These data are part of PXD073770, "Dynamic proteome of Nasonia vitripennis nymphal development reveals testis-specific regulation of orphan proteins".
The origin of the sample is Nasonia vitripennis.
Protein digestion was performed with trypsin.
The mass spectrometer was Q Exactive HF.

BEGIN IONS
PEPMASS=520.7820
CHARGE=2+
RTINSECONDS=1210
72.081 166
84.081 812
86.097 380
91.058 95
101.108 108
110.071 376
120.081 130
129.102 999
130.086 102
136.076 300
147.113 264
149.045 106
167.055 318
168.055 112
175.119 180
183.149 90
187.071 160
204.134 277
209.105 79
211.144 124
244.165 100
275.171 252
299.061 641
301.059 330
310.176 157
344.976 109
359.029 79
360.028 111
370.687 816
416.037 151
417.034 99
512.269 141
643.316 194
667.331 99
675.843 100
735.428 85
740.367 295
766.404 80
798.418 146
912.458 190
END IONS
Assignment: KNGGYFVAGK, probability 0.99
Molecular formula: C48H73N13O13
Calculated mass: 1039.5451 Da
Precursor error: +4.2 ppm
Explained intensity: 42%
Bonds covered: 5 of 9
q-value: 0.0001
Protein: glutathione transferase (100116992, K7J2N2)
Position in protein: 138-147
Species: Nasonia vitripennis
Residues whose order the peaks leave open: G3-V7
Annotated peaks: 72.081 is Imm-V; 84.081 is Imm-K-17; 101.108 is a1; 120.081 is Imm-F; 129.102 is y1-18; 130.086 is y1-17; 136.076 is Imm-Y; 147.113 is y1; 204.134 is y2; 275.171 is y3; 512.269 is p-17^2; 798.418 is y8; 912.458 is y9